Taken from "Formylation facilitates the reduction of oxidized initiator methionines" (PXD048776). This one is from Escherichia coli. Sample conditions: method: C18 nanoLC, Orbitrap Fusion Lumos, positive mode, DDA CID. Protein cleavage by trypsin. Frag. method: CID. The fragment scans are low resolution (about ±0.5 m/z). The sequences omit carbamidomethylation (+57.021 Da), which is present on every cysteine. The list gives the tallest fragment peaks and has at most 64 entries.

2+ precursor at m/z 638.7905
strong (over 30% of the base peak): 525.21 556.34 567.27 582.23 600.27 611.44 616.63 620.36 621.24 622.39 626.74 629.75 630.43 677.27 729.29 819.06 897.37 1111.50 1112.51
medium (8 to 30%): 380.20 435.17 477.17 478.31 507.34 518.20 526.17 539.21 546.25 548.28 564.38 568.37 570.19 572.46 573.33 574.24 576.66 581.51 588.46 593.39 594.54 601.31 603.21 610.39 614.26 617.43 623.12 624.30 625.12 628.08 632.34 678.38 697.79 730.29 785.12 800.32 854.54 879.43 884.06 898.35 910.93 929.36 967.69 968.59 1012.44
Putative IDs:
1. SIFEAEGYDVF | confident
Theoretical neutral mass: 1275.5659 Da
Cleavages seen: 7 of 10
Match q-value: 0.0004
Species: Escherichia coli
Observed mass: 1275.566 Da
Marked peaks:
380.20  y3
477.17  b4
548.28  b5
600.27  y5
601.31  y5 iso1
629.75  p-H2O^2
677.27  b6
678.38  b6 iso1
729.29  y6
730.29  y6 iso1
800.32  y7
879.43  b8-H2O
897.37  b8
898.35  b8 iso1
929.36  y8
1012.44  b9
1111.50  b10
1112.51  b10 iso1